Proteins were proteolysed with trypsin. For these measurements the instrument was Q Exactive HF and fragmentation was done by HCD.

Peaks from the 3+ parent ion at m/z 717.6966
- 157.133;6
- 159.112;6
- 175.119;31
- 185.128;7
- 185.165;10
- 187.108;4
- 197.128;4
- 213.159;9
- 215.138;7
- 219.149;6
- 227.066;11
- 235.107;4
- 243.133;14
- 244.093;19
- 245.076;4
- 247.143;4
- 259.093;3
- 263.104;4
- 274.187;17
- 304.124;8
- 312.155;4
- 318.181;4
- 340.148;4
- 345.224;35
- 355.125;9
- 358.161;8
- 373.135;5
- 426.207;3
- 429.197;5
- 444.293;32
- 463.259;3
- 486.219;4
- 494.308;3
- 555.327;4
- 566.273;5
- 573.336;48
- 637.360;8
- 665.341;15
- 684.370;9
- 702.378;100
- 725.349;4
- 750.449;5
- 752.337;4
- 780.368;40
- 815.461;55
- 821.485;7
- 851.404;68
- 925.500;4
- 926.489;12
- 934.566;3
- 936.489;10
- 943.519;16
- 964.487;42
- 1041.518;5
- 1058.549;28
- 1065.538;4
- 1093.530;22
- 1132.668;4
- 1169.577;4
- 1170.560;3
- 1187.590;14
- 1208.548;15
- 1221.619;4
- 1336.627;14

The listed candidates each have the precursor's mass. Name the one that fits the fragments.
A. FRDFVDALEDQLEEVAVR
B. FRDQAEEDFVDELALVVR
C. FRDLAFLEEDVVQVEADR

A: FRDFVDALEDQLEEVAVR. How many b and y ions does each candidate match? 20 for A, 2 for B and 1 for C.

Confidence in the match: 99%
Ion assignments: 175.119 = y_1, 274.187 = y_2, 345.224 = y_3, 444.293 = y_4, 573.336 = y_5, 702.378 = y_6, 815.461 = y_7, 943.519 = y_8, 1058.549 = y_9, 1187.590 = y_10, 566.273 = b_4, 665.341 = b_5, 780.368 = b_6, 851.404 = b_7, 426.207 = b_7++, 964.487 = b_8, 1093.530 = b_9, 1208.548 = b_10, 1336.627 = b_11, 725.349 = b_12++, 555.327 = y_5-H2O, 684.370 = y_6-H2O, 926.489 = y_8-NH3, 463.259 = y_8-H2O++, 1041.518 = y_9-NH3, 1169.577 = y_10-H2O, 1170.560 = y_10-NH3, 936.489 = a_8, 1065.538 = a_9, 157.133 = int. AL-CO, 185.128 = int. AL, 215.138 = int. LE-CO, 219.149 = int. FV-CO, 227.066 = int. ED-H2O, 235.107 = int. DF-CO, 243.133 = int. LE, 244.093 = int. DQ, 245.076 = int. ED, 247.143 = int. FV, 259.093 = int. EE, 263.104 = int. DF, 340.148 = int. LED-H2O, 355.125 = int. EDQ-H2O, 358.161 = int. LED, 373.135 = int. EDQ, 429.197 = int. DALE, 486.219 = int. LEDQ